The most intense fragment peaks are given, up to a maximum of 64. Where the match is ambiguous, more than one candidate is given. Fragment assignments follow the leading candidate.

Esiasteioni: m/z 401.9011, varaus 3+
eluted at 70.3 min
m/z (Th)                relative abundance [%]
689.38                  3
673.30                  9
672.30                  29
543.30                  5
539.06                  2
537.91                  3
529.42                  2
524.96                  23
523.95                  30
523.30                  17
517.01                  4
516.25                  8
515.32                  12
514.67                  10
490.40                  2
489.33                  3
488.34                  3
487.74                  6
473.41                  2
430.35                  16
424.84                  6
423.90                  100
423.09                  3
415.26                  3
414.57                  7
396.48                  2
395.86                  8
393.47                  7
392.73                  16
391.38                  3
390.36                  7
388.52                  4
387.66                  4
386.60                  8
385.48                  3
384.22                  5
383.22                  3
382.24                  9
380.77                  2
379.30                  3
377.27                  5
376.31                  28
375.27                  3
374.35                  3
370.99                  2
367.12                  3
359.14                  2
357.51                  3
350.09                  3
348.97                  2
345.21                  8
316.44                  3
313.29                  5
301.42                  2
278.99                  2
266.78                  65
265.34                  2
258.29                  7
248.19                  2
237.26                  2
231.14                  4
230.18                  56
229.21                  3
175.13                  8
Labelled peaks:
ion	m/z
y1	175.13
y3	376.31
y4++	266.78
b1	386.60
b7++ or y4-NH3	515.32
y3 iso1	377.27
Putative peptide: [+229.1629]-RQSARNSR
ID confidence: 90%
PTMs: a TMT 6/10/11-plex tag on the N-terminus | Molecular formula: C44[13C]4H87N20[15N]O15 | Precursor error: +1.6 ppm | Intensity explained: 21% | Backbone bonds with an ion: 4 of 7 | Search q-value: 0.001 | Protein: Cadherin EGF LAG seven-pass G-type receptor 3 (CELSR3, Q9NYQ7) | Protein's organism: Homo sapiens

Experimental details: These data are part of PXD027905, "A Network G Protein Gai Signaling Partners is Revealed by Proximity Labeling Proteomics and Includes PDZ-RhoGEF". The sample was taken from Homo sapiens. Reduction with DTT, chloroacetamide alkylation, trypsin digestion, C18 desalting, TMT10plex labeling, pooled, high-pH reversed-phase fractionation into 8 fractions; nano-LC C18 50 cm, Orbitrap Fusion, multinotch SPS-MS3 quantitation. The enzyme used for digestion was trypsin. Mass spectrometer Orbitrap Fusion, fragmentation CID. Fragments were measured at unit resolution, so match them within 0.5 m/z.